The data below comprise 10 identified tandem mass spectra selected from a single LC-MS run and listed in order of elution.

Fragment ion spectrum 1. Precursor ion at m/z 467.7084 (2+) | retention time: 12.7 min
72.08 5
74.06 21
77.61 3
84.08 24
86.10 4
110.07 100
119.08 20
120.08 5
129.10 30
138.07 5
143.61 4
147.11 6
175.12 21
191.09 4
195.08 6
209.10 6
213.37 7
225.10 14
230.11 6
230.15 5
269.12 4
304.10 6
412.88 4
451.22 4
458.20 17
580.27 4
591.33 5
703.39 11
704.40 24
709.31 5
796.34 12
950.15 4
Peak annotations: H immonium at 110.07; F immonium at 120.08; y1 at 175.12; b2 at 225.10; y3 at 451.22; prec-H2O^2 at 458.20; y4 at 580.27; y5 at 709.31; y6 at 796.34
Sequence: HSEEFER picked at isotope +1
Probability correct: 0.99
Backbone bonds with an ion: 5 of 6

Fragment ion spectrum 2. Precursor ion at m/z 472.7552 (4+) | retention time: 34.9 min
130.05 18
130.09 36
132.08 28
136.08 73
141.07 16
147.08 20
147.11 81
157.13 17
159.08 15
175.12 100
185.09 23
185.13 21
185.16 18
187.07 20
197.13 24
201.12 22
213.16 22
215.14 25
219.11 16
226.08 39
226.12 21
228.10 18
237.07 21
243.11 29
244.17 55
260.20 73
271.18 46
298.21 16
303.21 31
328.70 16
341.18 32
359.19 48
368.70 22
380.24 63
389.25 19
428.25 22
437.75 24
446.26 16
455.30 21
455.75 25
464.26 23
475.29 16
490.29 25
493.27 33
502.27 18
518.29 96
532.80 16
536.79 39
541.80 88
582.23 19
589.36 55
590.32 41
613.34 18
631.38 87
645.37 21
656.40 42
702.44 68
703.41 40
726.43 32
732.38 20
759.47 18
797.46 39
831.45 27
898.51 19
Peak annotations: y1-NH3 at 130.09; y1 at 147.11; y5^3 at 197.13; b2 at 201.12; b4-H2O at 341.18; b4 at 359.19; y9^2 at 493.27; y10-H2O^2 at 532.80; y10^2 at 541.80; y6 at 726.43; y7 at 797.46; y8 at 898.51
Sequence: ISSAIFADPSTAHINSKK picked at isotope +1
Probability correct: 0.99
Backbone bonds with an ion: 9 of 17

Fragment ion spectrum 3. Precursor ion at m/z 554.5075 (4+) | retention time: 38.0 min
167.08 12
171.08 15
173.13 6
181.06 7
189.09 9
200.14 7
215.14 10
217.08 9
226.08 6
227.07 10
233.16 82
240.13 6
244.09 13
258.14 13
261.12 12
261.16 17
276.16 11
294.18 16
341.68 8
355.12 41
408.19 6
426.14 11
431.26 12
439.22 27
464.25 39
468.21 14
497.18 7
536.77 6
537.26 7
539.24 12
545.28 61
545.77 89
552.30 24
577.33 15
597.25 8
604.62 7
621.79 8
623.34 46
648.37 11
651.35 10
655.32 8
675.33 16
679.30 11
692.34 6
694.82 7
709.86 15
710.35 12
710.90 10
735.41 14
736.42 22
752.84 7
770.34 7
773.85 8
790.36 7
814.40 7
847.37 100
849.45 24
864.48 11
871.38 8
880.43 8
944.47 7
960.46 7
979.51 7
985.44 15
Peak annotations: a2 at 189.09; b2 at 217.08; y2-NH3 at 258.14; b6 at 597.25; y16^3 at 604.62; y11^2 at 621.79; y5 at 655.32; y12^2 at 679.30; b7-H2O at 692.34; b7 at 710.35; y13^2 at 752.84; y6 at 770.34; y7 at 871.38; y8 at 985.44
Sequence: TDSVHGIFN(deam)GTVNTDHENQK picked at isotope +1
Probability correct: 0.90
Backbone bonds with an ion: 10 of 19

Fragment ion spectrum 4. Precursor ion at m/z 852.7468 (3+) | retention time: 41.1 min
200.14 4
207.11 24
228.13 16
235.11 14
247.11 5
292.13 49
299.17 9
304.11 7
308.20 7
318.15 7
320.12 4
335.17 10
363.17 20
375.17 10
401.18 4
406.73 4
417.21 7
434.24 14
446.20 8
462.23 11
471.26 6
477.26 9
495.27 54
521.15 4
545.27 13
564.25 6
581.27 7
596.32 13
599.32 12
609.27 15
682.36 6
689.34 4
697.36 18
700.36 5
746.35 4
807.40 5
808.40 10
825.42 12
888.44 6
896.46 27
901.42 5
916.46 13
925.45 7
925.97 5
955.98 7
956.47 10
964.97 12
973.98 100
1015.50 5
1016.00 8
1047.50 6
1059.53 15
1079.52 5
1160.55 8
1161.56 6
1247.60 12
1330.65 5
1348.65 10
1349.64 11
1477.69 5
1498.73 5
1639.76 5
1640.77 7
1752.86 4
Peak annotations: a2 at 207.11; int(GAV) at 228.13; b2 at 235.11; int(VM(ox)) at 247.11; b3 at 292.13; int(PPI) at 308.20; int(AVM(ox)) at 318.15; a4 at 335.17; b4 at 363.17; int(GAVM(ox)) at 375.17; a5 at 434.24; b5 at 462.23; int(PPIY) at 471.26; y5 at 495.27; b6-CH4SO at 545.27; a6 at 581.27; y6 at 596.32; int(PPIYQ) at 599.32; b6 at 609.27; y7 at 697.36; int(PPIYQT) at 700.36; y8-H2O at 807.40; y8-NH3 at 808.40; y8 at 825.42; y9 at 896.46; b9 at 916.46; y17^2 at 925.45; y18-H2O^2 at 964.97; y18^2 at 973.98; y19-CH4SO^2 at 1015.50; y19-CH4SO^2 iso1 at 1016.00; y19^2 at 1047.50; y10 at 1059.53; b10 at 1079.52; y12 at 1247.60; y13-H2O at 1330.65; y13 at 1348.65; y13 iso1 at 1349.64; y15 at 1639.76; y15 iso1 at 1640.77; y16 at 1752.86
Sequence: AYGAVM(ox)PPIYQTSTYAQTTPGGHK picked at isotope +1
Probability correct: 0.99
Backbone bonds with an ion: 17 of 23

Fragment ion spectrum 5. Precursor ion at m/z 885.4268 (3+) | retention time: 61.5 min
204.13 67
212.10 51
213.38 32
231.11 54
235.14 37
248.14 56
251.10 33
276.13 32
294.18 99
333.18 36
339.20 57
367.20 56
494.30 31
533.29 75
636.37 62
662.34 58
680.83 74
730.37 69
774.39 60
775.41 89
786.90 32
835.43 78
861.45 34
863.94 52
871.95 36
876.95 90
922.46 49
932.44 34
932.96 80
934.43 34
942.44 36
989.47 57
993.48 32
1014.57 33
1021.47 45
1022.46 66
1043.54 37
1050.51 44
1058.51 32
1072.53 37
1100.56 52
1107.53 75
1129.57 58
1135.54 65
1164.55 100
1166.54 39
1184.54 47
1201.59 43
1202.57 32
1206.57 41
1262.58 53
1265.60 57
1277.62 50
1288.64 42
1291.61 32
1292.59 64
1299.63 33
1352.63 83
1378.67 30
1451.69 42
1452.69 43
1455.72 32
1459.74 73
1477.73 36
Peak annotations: y2 at 204.13; a2 at 248.14; b2 at 276.13; y3 at 333.18; y5 at 533.29; y6 at 662.34; y7 at 775.41; y8 at 922.46; b8-NH3 at 934.43; y9 at 993.48; b9-NH3 at 1021.47; y11-CH4SO at 1043.54; y10 at 1050.51; y12-CH4SO at 1100.56; y11 at 1107.53; y12 at 1164.55; b10-NH3 at 1184.54; y24^2 at 1262.58; y13 at 1265.60; y14-CH4SO at 1288.64; y14 at 1352.63; y15 at 1451.69; y15 iso1 at 1452.69
Sequence: QFGFEDKVSYVSTGGGAM(ox)LESLEGK picked at isotope +2
Probability correct: 0.99
Backbone bonds with an ion: 15 of 24

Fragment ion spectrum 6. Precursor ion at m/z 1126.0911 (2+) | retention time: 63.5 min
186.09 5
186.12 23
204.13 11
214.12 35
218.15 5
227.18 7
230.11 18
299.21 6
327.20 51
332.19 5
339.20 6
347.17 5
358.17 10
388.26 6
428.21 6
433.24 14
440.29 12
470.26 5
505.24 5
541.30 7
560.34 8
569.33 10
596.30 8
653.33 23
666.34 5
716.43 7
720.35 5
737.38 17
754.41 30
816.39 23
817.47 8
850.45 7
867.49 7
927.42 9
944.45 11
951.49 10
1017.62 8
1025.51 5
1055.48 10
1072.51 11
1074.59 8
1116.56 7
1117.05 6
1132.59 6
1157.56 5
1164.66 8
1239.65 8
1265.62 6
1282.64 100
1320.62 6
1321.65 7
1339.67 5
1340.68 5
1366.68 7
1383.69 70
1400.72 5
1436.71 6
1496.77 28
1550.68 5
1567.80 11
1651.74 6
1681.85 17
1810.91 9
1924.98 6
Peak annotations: int(NA) at 186.09; a2 at 186.12; y2 at 204.13; b2 at 214.12; int(LL) at 227.18; int(TQ) at 230.11; a3 at 299.21; b3 at 327.20; y3 at 332.19; int(PIQ) at 339.20; int(LENA) at 428.21; y4 at 433.24; b4 at 440.29; int(LLEN) at 470.26; b5 at 569.33; y5 at 596.30; y6 at 653.33; b6-NH3 at 666.34; b7-NH3 at 737.38; b7 at 754.41; y7 at 816.39; b8 at 867.49; y8-NH3 at 927.42; y8 at 944.45; y9-NH3 at 1055.48; y9 at 1072.51; y11-NH3 at 1265.62; y11 at 1282.64; y12-NH3 at 1366.68; y12 at 1383.69; y13 at 1496.77; y14 at 1567.80; y15 at 1681.85; y16 at 1810.91
Sequence: NVLLENAITPIQQYGYTQGK picked at isotope +1
Probability correct: 0.99
Backbone bonds with an ion: 16 of 19

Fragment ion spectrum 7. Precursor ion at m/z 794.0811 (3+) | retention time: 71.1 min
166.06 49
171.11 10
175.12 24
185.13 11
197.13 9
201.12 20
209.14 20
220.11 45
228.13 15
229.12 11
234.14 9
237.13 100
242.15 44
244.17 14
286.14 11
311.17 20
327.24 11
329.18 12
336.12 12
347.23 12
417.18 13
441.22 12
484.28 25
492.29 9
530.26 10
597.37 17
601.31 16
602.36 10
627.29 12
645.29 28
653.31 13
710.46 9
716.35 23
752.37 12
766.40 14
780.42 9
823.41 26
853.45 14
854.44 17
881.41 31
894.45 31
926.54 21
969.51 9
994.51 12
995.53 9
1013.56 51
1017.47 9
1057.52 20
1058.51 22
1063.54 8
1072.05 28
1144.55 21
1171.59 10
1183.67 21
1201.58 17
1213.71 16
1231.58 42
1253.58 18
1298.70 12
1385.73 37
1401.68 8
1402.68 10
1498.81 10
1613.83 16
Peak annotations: int(GL) at 171.11; int(IS) at 201.12; a2 at 209.14; int(ID) at 229.12; y2 at 234.14; b2 at 237.13; int(PTS) at 286.14; y3 at 347.23; int(PTSM) at 417.18; b8^2 at 441.22; y4 at 484.28; int(PTSMI) at 530.26; y5 at 597.37; b12^2 at 627.29; int(PTSMID) at 645.29; b6 at 653.31; y6 at 710.46; b7 at 766.40; b8 at 881.41; y8 at 926.54; b9 at 994.51; y9 at 1013.56; b10-H2O at 1063.54; y20^2 at 1072.05; y11 at 1183.67; b12 at 1253.58; y12 at 1298.70; y13 at 1385.73; y14 at 1498.81; y15 at 1613.83
Sequence: VHPTSMIDISDGLSSEILHLSK picked at isotope +1
Probability correct: 0.99
Backbone bonds with an ion: 15 of 21

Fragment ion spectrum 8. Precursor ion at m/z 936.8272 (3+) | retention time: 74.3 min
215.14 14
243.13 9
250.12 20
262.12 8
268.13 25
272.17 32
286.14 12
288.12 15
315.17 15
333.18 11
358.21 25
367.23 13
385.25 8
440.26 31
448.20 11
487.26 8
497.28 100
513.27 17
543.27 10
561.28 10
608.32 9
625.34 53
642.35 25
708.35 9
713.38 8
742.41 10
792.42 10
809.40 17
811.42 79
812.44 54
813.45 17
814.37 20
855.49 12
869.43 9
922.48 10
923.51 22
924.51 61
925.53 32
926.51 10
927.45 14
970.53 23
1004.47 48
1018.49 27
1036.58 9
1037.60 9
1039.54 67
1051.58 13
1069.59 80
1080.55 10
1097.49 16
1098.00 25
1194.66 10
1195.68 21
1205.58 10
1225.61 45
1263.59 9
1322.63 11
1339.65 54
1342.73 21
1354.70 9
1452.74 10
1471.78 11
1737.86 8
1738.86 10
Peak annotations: int(TL) at 215.14; int(EI) at 243.13; int(PST-H2O) at 268.13; y2 at 272.17; int(PST) at 286.14; b4 at 315.17; y4 at 440.26; y5 at 497.28; int(PSTLN) at 513.27; y6-NH3 at 608.32; y6 at 625.34; b8 at 742.41; y7 at 811.42; b9 at 855.49; y15^2 at 869.43; y8 at 924.51; b10 at 970.53; y9 at 1039.54; b11-H2O at 1051.58; b11 at 1069.59; y10 at 1225.61; y11-NH3 at 1322.63; y11 at 1339.65; y12 at 1452.74; y15 at 1737.86; y15 iso1 at 1738.86
Sequence: GSIGIGKEIDVPSTLNWDLWQGPAPR picked at isotope +2
Probability correct: 0.99
Backbone bonds with an ion: 15 of 25

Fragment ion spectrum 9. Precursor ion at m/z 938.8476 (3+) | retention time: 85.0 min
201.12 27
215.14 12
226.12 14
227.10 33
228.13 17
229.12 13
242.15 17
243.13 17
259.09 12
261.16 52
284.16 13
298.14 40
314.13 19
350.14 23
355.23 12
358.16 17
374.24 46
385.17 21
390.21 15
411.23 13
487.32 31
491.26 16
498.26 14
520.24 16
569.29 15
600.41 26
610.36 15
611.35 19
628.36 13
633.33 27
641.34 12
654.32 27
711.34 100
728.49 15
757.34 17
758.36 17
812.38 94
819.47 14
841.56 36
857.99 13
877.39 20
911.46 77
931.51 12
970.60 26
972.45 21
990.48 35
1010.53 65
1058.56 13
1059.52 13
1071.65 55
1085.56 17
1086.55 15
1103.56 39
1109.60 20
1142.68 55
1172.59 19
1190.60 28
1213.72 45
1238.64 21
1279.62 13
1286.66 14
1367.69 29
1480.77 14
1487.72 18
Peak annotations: y2 at 261.16; int(PEA) at 298.14; int(SPE) at 314.13; b3 at 350.14; int(IQL) at 355.23; int(IDE) at 358.16; y3 at 374.24; int(SPEA) at 385.17; int(PEAL) at 411.23; y4 at 487.32; b5 at 520.24; y5 at 600.41; b6 at 633.33; y7 at 841.56; b8 at 877.39; y8 at 970.60; b9 at 990.48; y9 at 1071.65; b10-H2O at 1085.56; b10 at 1103.56; y10 at 1142.68; b11-H2O at 1172.59; b11 at 1190.60; y11 at 1213.72; b14 at 1487.72
Sequence: FSDLGIDELISPEALAATEIQLLLNK picked at isotope +1
Probability correct: 0.99
Backbone bonds with an ion: 17 of 25

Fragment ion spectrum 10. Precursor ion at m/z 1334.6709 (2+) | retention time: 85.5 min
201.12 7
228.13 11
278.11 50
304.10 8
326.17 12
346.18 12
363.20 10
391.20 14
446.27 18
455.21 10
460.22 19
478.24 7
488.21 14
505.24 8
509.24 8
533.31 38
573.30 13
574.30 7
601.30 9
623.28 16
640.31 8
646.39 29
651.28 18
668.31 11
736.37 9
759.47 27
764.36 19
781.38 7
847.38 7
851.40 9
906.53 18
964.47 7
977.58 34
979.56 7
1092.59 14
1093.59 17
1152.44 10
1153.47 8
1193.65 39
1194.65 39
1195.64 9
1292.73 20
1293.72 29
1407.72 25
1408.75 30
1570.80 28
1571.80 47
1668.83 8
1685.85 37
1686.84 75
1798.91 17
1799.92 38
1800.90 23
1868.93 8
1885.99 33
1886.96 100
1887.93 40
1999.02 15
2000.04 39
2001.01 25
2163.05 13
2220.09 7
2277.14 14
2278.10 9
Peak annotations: int(LS) at 201.12; int(NI) at 228.13; b2 at 278.11; a3 at 363.20; b3 at 391.20; y4 at 446.27; b5-NH3 at 488.21; b5 at 505.24; y5 at 533.31; a6 at 640.31; y6 at 646.39; b6-NH3 at 651.28; b6 at 668.31; y7 at 759.47; b7-NH3 at 764.36; b7 at 781.38; b8-NH3 at 851.40; y8 at 906.53; b9-NH3 at 964.47; y9 at 977.58; y10 at 1092.59; y10 iso1 at 1093.59; y11 at 1193.65; y11 iso1 at 1194.65; y12 at 1292.73; y13 at 1407.72; y14 at 1570.80; y14 iso1 at 1571.80; y15-NH3 at 1668.83; y15 at 1685.85; y15 iso1 at 1686.84; y16 at 1798.91; y16 iso1 at 1799.92; y17-NH3 at 1868.93; y18 at 1999.02; b21 at 2278.10
Sequence: YNIGGYLSLDYDVTDAFLLSGTIR picked at isotope +2
Probability correct: 0.99
Backbone bonds with an ion: 19 of 23

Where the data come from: The sample was taken from Maribacter sp. MAR_2009_72. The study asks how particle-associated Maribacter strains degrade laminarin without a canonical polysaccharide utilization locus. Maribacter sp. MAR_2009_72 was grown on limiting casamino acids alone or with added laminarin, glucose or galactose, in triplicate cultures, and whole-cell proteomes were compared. Cleaved with trypsin. Mass spectrometer Q Exactive HF, fragmentation HCD.